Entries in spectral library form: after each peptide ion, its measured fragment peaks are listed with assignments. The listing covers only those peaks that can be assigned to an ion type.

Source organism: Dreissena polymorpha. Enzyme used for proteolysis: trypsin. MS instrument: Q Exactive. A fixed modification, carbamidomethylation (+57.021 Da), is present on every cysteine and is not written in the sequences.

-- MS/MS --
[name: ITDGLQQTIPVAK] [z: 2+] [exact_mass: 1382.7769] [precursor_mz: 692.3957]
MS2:
    moz: 101.07, RelativeIntensity: 3, assignment: Q immonium
    moz: 101.11, RelativeIntensity: 3, assignment: K immonium
    moz: 129.10, RelativeIntensity: 35, assignment: y1-H2O
    moz: 130.09, RelativeIntensity: 9, assignment: y1-NH3
    moz: 143.12, RelativeIntensity: 2, assignment: internal GL-CO
    moz: 147.11, RelativeIntensity: 17, assignment: y1
    moz: 171.11, RelativeIntensity: 3, assignment: internal GL
    moz: 187.14, RelativeIntensity: 22, assignment: a2
    moz: 189.09, RelativeIntensity: 1, assignment: internal TD-CO
    moz: 197.13, RelativeIntensity: 13, assignment: b2-H2O
    moz: 200.14, RelativeIntensity: 5, assignment: y2-H2O
    moz: 215.14, RelativeIntensity: 15, assignment: b2
    moz: 217.08, RelativeIntensity: 5, assignment: internal TD
    moz: 218.15, RelativeIntensity: 28, assignment: y2
    moz: 230.11, RelativeIntensity: 1, assignment: internal QT
    moz: 242.15, RelativeIntensity: 3, assignment: internal LQ
    moz: 257.12, RelativeIntensity: 5, assignment: internal QQ
    moz: 268.16, RelativeIntensity: 13, assignment: internal PVA
    moz: 274.10, RelativeIntensity: 12, assignment: internal TDG
    moz: 286.14, RelativeIntensity: 8, assignment: internal DGL
    moz: 299.17, RelativeIntensity: 2, assignment: internal GLQ
    moz: 312.16, RelativeIntensity: 6, assignment: b3-H2O
    moz: 317.22, RelativeIntensity: 5, assignment: y3
    moz: 358.17, RelativeIntensity: 1, assignment: internal QQT
    moz: 359.19, RelativeIntensity: 8, assignment: a4
    moz: 369.18, RelativeIntensity: 5, assignment: b4-H2O
    moz: 387.19, RelativeIntensity: 14, assignment: b4
    moz: 414.27, RelativeIntensity: 100, assignment: y4
    moz: 433.76, RelativeIntensity: 2, assignment: y8-H2O²⁺
    moz: 471.26, RelativeIntensity: 2, assignment: internal LQQT
    moz: 472.28, RelativeIntensity: 6, assignment: a5
    moz: 482.26, RelativeIntensity: 3, assignment: b5-H2O
    moz: 500.27, RelativeIntensity: 4, assignment: b5
    moz: 527.36, RelativeIntensity: 7, assignment: y5
    moz: 610.31, RelativeIntensity: 2, assignment: b6-H2O
    moz: 628.41, RelativeIntensity: 10, assignment: y6
    moz: 739.44, RelativeIntensity: 8, assignment: y7-NH3
    moz: 756.47, RelativeIntensity: 10, assignment: y7
    moz: 839.43, RelativeIntensity: 4, assignment: b8-H2O
    moz: 857.44, RelativeIntensity: 1, assignment: b8
    moz: 866.51, RelativeIntensity: 4, assignment: y8-H2O
    moz: 867.49, RelativeIntensity: 11, assignment: y8-NH3
    moz: 884.52, RelativeIntensity: 12, assignment: y8
    moz: 1054.63, RelativeIntensity: 6, assignment: y10
    moz: 1169.66, RelativeIntensity: 10, assignment: y11
    moz: 1270.69, RelativeIntensity: 1, assignment: y12
Conf.: very high